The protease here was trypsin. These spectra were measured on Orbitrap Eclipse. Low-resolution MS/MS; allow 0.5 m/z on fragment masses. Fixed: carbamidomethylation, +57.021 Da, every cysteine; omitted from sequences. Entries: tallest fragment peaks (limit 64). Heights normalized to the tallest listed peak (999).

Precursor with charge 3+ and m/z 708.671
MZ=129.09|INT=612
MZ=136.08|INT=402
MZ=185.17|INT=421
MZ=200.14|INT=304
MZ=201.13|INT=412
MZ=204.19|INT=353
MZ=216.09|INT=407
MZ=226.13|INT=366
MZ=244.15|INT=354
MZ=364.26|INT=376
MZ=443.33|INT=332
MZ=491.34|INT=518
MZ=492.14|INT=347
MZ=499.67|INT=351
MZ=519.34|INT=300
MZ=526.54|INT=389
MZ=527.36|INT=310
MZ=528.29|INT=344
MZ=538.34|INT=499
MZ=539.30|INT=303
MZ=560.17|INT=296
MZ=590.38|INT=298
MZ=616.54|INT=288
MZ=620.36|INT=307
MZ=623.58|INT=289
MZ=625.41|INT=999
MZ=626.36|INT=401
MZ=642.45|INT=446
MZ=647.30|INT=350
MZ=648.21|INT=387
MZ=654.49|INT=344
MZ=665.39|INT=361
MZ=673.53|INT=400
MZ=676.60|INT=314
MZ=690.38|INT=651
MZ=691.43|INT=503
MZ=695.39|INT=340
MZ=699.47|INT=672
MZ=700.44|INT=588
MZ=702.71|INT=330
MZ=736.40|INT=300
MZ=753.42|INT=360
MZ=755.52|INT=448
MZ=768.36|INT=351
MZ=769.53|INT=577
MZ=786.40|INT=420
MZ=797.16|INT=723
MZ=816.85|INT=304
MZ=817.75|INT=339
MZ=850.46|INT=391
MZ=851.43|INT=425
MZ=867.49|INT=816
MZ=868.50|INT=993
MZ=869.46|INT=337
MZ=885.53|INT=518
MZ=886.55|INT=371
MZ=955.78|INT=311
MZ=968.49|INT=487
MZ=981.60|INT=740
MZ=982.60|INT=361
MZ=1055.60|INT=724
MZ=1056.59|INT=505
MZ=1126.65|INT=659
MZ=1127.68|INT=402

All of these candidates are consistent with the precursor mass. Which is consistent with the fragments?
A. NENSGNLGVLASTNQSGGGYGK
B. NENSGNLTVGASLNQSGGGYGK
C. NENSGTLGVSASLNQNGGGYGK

The answer is A.

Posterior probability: 99%
Fragment matches: [(136.08, "immonium Y"), (204.19, "y2"), (244.15, "b2"), (528.29, "y11 2+"), (538.34, "y6"), (620.36, "y13 2+"), (625.41, "y7"), (626.36, "y7 isotope"), (753.42, "y8"), (786.40, "b8"), (867.49, "y9"), (885.53, "b9"), (886.55, "b9 isotope"), (968.49, "y10"), (1055.60, "y11"), (1056.59, "y11 isotope"), (1126.65, "y12"), (1127.68, "y12 isotope")]